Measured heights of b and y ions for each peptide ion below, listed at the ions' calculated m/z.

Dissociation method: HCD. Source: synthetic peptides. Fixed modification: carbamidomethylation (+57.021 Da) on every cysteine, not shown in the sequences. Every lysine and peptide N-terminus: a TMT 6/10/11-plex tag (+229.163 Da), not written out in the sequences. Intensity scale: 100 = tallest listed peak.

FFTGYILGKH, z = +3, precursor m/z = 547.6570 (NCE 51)
156.0768 [83.0] = y(1)
257.1710 [4.0] = y(2)++
285.6817 [10.0] = y(3)++
342.2237 [3.0] = y(4)++
377.2386 [100.0] = b(1)
513.3347 [8.0] = y(2)
524.3070 [51.0] = b(2)
570.3561 [27.0] = y(3)
625.3547 [44.0] = b(3)
682.3762 [85.0] = b(4)
845.4395 [15.0] = b(5)
958.5236 [1.0] = b(6)

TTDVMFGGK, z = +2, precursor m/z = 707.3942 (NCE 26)
331.2179 [23.0] = b(1)
376.2757 [9.0] = y(1)
432.2656 [11.0] = b(2)
433.2972 [13.0] = y(2)
490.3187 [34.0] = y(3)
547.2925 [100.0] = b(3)
637.3871 [40.0] = y(4)
646.3609 [35.0] = b(4)
768.4276 [43.0] = y(5)
777.4014 [36.0] = b(5)
867.4960 [71.0] = y(6)
924.4698 [23.0] = b(6)
981.4913 [8.0] = b(7)
982.5229 [17.0] = y(7)
1038.5127 [7.0] = b(8)
1083.5706 [27.0] = y(8)

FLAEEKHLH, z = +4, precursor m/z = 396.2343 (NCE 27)
156.0768 [45.0] = y(1)
203.6135 [3.0] = y(3)++
255.1641 [1.0] = y(4)+++
269.1608 [12.0] = y(2)
298.1783 [3.0] = y(5)+++
341.1924 [3.0] = y(6)+++
364.8715 [9.0] = y(7)+++
377.2386 [100.0] = b(1)
382.2425 [14.0] = y(4)++
406.2197 [6.0] = y(3)
438.5921 [2.0] = b(7)+++
446.7637 [29.0] = y(5)++
476.2868 [1.0] = b(8)+++
490.3227 [81.0] = b(2)
511.2850 [65.0] = y(6)++
546.8036 [50.0] = y(7)++
561.3598 [29.0] = b(3)
588.8551 [5.0] = b(6)++
603.3456 [2.0] = y(8)++
657.3845 [1.0] = b(7)++
690.4024 [7.0] = b(4)

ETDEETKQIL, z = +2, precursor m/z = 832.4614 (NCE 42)
132.1019 [5.0] = y(1)
359.2128 [61.0] = b(1)
460.2605 [16.0] = b(2)
575.2874 [100.0] = b(3)
646.3427 [38.0] = b(7)++
704.3300 [36.0] = b(4)
710.3720 [45.0] = b(8)++
730.5024 [22.0] = y(4)
766.9141 [8.0] = b(9)++
831.5501 [16.0] = y(5)
833.3726 [54.0] = b(5)
934.4203 [21.0] = b(6)
1089.6353 [9.0] = y(7)

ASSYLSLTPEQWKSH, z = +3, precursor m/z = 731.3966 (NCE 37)
156.0768 [100.0] = y(1)
243.1088 [15.0] = y(2)
301.2073 [17.0] = b(1)
388.2393 [5.0] = b(2)
393.7266 [5.0] = y(4)++
457.7559 [3.0] = y(5)++
475.2714 [21.0] = b(3)
570.8036 [22.0] = y(7)++
600.3667 [27.0] = y(3)
621.3275 [5.0] = y(8)++
638.3347 [58.0] = b(4)
751.4188 [39.0] = b(5)
786.4460 [18.0] = y(4)
838.4508 [61.0] = b(6)
914.5046 [9.0] = y(5)
951.5349 [16.0] = b(7)
1019.0565 [4.0] = b(14)++
1043.5471 [7.0] = y(6)
1052.5825 [16.0] = b(8)
1140.6000 [30.0] = y(7)
1241.6476 [4.0] = y(8)
1278.6779 [3.0] = b(10)

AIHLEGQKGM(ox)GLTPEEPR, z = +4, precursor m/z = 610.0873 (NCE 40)
175.1190 [17.0] = y(1)
272.1717 [95.0] = y(2)
276.1788 [80.0] = b(3)++
301.2073 [34.0] = b(1)
314.1585 [16.0] = y(5)++
332.7208 [16.0] = b(4)++
364.6823 [1.0] = y(6)++
397.2421 [23.0] = b(5)++
401.2143 [12.0] = y(3)
414.2914 [100.0] = b(2)
425.7528 [9.0] = b(6)++
445.9431 [9.0] = b(8)+++
464.9503 [15.0] = b(9)+++
489.7821 [5.0] = b(7)++
513.9621 [6.0] = b(10)+++
530.2569 [11.0] = y(4)
532.9692 [6.0] = b(11)+++
551.3503 [77.0] = b(3)
627.3097 [56.0] = y(5)
664.4344 [6.0] = b(4)
668.4111 [4.0] = b(8)++
696.9218 [4.0] = b(9)++
728.3574 [16.0] = y(6)
730.3925 [3.0] = y(11)++
770.4395 [1.0] = b(10)++
793.4769 [5.0] = b(5)
798.9503 [1.0] = b(11)++
822.9325 [2.0] = y(13)++
841.4414 [4.0] = y(7)
850.4984 [3.0] = b(6)
887.4538 [2.0] = y(14)++
898.4629 [11.0] = y(8)
978.5570 [2.0] = b(7)
1083.5851 [1.0] = b(16)++